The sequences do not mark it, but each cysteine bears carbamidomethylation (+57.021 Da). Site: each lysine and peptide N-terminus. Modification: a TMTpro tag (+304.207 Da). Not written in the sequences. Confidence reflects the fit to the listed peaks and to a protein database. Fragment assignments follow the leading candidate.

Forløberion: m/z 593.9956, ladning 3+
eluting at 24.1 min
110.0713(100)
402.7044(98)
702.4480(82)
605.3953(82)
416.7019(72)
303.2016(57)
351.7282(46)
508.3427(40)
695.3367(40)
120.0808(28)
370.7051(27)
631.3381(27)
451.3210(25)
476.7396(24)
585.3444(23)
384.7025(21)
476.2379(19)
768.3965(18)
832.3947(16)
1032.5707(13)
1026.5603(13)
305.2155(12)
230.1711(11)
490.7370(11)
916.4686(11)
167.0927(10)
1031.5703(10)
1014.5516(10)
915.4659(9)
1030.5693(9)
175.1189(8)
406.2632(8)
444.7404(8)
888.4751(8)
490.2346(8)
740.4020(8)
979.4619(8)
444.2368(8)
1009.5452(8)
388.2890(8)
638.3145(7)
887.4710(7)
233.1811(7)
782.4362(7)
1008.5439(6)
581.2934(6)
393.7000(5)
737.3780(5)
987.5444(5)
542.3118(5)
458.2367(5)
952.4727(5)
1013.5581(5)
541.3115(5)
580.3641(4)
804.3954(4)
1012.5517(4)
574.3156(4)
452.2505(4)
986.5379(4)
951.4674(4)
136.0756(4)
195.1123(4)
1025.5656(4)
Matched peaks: imm(H) 110.0713, y4 702.4480, y3 605.3953, b5²⁺ 416.7019, y3²⁺ 303.2016, y4²⁺ 351.7282, y2 508.3427, b4 695.3367, imm(F) 120.0808, b4-CH4SO 631.3381, y1 451.3210, b5-CH4SO 768.3965, b5 832.3947, intact tag 305.2155, b6-CH4SO+i 916.4686, b6-CH4SO 915.4659, b6²⁺ 490.2346, b6 979.4619, b3 638.3145, b2 581.2934, a6+i 952.4727, a5 804.3954, b3-CH4SO 574.3156, b1 452.2505, a6 951.4674, int PP 195.1123
Match: M(+15.99)EGGHFVPPGK
How sure: 99%
Competing matches: none found
PTMs: oxidation on M1 | Precursor mass error: +0.8 ppm | Intensity explained: 62% | Protein's organism: Homo sapiens | Observed mass: 1778.965 Da | Order taken from the database: none

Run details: Sample organism: Homo sapiens. Recorded for this sample: material: cells. Protease for the digest: trypsin. Peptides were fragmented with HCD.